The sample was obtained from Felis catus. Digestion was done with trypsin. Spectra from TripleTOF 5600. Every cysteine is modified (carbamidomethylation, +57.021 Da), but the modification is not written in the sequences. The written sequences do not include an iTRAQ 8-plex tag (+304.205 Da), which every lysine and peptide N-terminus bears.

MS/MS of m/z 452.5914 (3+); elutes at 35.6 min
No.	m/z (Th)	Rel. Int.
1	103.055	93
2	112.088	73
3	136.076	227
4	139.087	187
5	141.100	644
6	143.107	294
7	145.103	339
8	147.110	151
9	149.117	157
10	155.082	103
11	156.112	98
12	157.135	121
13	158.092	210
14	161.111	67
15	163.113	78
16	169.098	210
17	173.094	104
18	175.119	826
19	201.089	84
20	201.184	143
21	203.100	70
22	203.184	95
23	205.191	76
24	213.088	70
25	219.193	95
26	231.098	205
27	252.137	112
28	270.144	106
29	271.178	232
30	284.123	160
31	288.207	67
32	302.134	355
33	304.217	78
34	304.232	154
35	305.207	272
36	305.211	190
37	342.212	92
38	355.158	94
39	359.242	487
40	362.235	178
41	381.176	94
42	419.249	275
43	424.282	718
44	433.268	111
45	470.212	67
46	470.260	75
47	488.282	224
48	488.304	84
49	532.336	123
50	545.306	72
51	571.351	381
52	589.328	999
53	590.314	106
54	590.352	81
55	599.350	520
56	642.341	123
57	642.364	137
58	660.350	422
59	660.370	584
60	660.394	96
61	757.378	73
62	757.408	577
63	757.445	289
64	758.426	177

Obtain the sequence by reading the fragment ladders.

The precursor's neutral mass is 1354.752 Da, given m/z 452.5914 and charge 3+.

From a start of water plus a proton (19.018), the y ions read from the C-terminal end:
y1 175.119: +156.101 = R
y2 288.207: +113.088 = L/I
y3 359.242: +71.035 = A
y4 488.282: +129.040 = E
y5 589.328: +101.046 = T
y6 660.370: +71.042 = A
y7 757.408: +97.038 = P
End of the y ladder to MH+: 598.35 = perhaps F + F, after taking off the terminal +304.21

That gives <598.35>PATEALR; these steps do not settle the rest. Each L may be isoleucine.

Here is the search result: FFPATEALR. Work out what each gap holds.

- [iTRAQ8plex]-FF: calculated 598.342, observed 598.35
Total: 1354.755 Da calculated, 1354.752 Da from the precursor.

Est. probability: 0.99
Peaks accounted for: 589.328 y5+ | 175.119 y1+ | 424.282 a1+ | 660.370 y6+ | 757.408 y7+ | 599.350 b2+ | 359.242 y3+ | 571.351 a2+ | 302.134 ATE internal | 271.178 y2-NH3+ | 488.282 y4+ | 158.092 y1-NH3+ | 169.098 PA internal | 231.098 TE internal | 305.211 tag ion | 284.123 ATE-H2O internal | 642.364 y6-H2O+ | 252.137 PAT-H2O internal | 270.144 PAT internal | 173.094 AT internal | 155.082 AT-H2O internal | 342.212 y3-NH3+ | 201.089 EA internal | 112.088 imm(R-NH3) | 213.088 TE-H2O internal | 288.207 y2+